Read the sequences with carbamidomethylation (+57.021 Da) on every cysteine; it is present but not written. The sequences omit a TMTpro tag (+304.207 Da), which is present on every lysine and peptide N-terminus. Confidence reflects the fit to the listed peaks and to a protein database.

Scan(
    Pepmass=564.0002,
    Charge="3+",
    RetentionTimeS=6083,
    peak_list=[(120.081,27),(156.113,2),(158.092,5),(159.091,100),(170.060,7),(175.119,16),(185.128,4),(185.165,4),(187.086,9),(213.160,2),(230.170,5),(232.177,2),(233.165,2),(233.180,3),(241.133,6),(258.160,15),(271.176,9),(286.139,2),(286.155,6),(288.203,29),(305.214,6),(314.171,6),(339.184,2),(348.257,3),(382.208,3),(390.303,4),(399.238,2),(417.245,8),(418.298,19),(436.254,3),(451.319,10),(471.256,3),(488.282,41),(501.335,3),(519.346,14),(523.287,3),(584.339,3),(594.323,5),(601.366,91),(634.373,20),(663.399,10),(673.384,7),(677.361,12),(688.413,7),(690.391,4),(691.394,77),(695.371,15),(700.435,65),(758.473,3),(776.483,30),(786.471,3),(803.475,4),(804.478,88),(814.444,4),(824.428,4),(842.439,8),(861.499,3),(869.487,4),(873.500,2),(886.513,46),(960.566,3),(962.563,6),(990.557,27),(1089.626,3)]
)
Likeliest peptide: LTN[Deamidated]GIWVLAELR [0.99]
Molecular formula: C72[13C]7H129N17[15N]2O21
Monoisotopic mass: 1688.9786 Da
Precursor mass error: +0.1 ppm
Explained intensity: 83%
Bonds covered: 11 of 11
Source protein: AP-1 complex subunit beta-1 (Ap1b1, P52303)
Protein positions: 905-916
Taxon: Rattus norvegicus
Residues whose order the peaks leave open: none
Ions assigned: y1-NH3 (158.092), immonium W (159.091), y1 (175.119), int LA (185.128), int VL-CO (185.165), int VL (213.160), int WV-CO (258.160), y2-NH3 (271.176), int N[Deamidated]GI (286.139), int WV (286.155), y2 (288.203), tag ion (305.214), int LAE (314.171), a1 (390.303), y3-H2O (399.238), y3 (417.245), b1 (418.298), y4-NH3 (471.256), y4 (488.282), b2-H2O (501.335), b2 (519.346), y5-NH3 (584.339), y5 (601.366), b3 (634.373), a4 (663.399), b4-H2O (673.384), b4 (691.394), y6 (700.435), a5 (776.483), b5-H2O (786.471), b5 (804.478), y7-NH3 (869.487), y7 (886.513), a6 (962.563), b6 (990.557), b7 (1089.626)

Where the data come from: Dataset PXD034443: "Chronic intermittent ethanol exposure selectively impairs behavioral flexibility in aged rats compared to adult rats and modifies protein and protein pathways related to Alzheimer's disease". organism=Rattus norvegicus. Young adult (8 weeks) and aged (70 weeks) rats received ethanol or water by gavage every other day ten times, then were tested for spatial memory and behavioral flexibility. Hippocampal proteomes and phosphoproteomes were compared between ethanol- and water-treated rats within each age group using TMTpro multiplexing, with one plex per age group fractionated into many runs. Sample conditions: material: hippocampus; time: aged (70 weeks old at start); tmt mix: ethanol gavage and water gavage rats; fraction: 11. The protein sample was treated with trypsin for digestion. Recorded on Q Exactive HF.